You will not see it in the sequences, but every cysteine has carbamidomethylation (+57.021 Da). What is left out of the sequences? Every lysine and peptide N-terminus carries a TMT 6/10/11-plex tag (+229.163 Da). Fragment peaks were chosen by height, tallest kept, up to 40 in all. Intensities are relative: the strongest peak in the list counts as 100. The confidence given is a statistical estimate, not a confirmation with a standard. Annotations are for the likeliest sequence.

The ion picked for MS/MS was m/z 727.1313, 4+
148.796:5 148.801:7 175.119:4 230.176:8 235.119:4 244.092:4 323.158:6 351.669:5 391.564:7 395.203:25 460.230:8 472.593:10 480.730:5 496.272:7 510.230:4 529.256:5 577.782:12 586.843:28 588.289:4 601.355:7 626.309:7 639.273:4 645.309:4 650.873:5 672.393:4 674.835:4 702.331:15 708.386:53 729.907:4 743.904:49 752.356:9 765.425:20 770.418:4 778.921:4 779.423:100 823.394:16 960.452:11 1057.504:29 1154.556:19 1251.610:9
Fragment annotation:
175.12,y1
395.20,y3
510.23,y4
639.27,y5
752.36,y6
823.39,y7
960.45,y8
480.73,y8++
1057.50,y9
529.26,y9++
1154.56,y10
577.78,y10++
1251.61,y11
626.31,y11++
674.84,y12++
645.31,b4
702.33,b5
708.39,b9++
743.90,b10++
779.42,b11++
770.42,b11-H2O++
235.12,internal PH
244.09,internal DQ
Match: DDQGGLKQDAAPPPPHAIEDGYR
Conf.: 99%
Modifications: only the fixed ones; Calculated monoisotopic mass: 2904.4772 Da; Intensity explained: 74%; Backbone bonds with an ion: 15 of 22; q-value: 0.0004; Source protein: Uncharacterized protein YdeI (ydeI, P31130); Neutral mass: 2904.496 Da; Order taken from the database: D1-G4, L6-D9, G21-Y22

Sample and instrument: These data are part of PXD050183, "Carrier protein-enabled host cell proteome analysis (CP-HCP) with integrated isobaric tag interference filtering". Sampled organism(s): Escherichia coli. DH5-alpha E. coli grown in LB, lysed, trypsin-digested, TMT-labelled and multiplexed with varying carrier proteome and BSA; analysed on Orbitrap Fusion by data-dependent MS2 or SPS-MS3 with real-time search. Experimental condition: strain: DH5-alpha; material: cell lysate digest; medium: LB broth. Protease used: trypsin. Fragmentation: HCD; instrument: Orbitrap Fusion.